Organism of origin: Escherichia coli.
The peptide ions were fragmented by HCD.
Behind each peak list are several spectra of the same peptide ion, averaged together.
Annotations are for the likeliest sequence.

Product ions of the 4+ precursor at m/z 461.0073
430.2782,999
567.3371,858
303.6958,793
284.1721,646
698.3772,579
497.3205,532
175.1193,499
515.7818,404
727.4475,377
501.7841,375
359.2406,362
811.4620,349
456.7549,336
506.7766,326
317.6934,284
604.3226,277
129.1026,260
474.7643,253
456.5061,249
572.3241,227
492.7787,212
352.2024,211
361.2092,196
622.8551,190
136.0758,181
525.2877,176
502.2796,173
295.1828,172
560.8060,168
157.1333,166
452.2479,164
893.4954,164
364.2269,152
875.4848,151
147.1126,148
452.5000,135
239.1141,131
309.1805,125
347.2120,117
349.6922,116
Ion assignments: y1 (175.1193), y3 (359.2406), y4 (430.2782), y5 (567.3371), y5^2+ (284.1721), y6 (698.3772), y6^2+ (349.6922), y7 (811.4620), y8^2+ (474.7643), y9^2+ (525.2877), y10^2+ (560.8060), y11^2+ (604.3226), b4 (497.3205), b5^2+ (317.6934), b6^2+ (361.2092), b8 (893.4954), b9^2+ (515.7818), b10^2+ (572.3241), b5-17^2+ (309.1805), b6-18^2+ (352.2024), b8-18 (875.4848), b9-18^2+ (506.7766), p-18^4+ (456.5061), p-17^4+ (456.7549), TH internal (239.1141)
Candidate: IRLNHSATHLMHAALR
Est. probability: 0.99
Modifications: none; Calculated mass: 1840.0002 Da; Bond coverage: 11 of 15; Source protein: Alanine--tRNA ligase (alaS, P00957); Residues: 560-575; Organism: Escherichia coli